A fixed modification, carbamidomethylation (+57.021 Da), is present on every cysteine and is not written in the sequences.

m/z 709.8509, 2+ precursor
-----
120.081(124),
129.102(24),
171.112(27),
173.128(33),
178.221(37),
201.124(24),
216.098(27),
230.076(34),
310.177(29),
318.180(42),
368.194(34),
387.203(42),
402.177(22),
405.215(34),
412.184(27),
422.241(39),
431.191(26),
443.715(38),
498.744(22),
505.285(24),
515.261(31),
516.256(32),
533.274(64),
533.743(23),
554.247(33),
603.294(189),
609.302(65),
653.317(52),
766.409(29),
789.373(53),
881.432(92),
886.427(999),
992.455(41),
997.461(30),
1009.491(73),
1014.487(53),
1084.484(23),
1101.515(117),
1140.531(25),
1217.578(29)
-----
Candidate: LGFSQPWPEAMR [0.99]
Chemical formula: C65H95N17O17S | Calculated monoisotopic mass: 1417.6813 Da | Mass error: +4.2 ppm | Bonds covered: 6 of 11 | Neutral mass: 1417.687 Da | Order taken from the database: L1-G2, P8-R12
Ion assignments:
y5 603.29
y6 789.37
y7 886.43
y7^2 443.72
y8 1014.49
y9 1101.52
b2 171.11
b3 318.18
b4 405.22
b5 533.27
y8-17 997.46
y8-18^2 498.74
y9-17 1084.48
b4-18 387.20
b5-18 515.26
internal SQ 216.10
immonium F 120.08

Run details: Proteins were proteolysed with trypsin. Spectra from Orbitrap Fusion Lumos, fragmentation method HCD.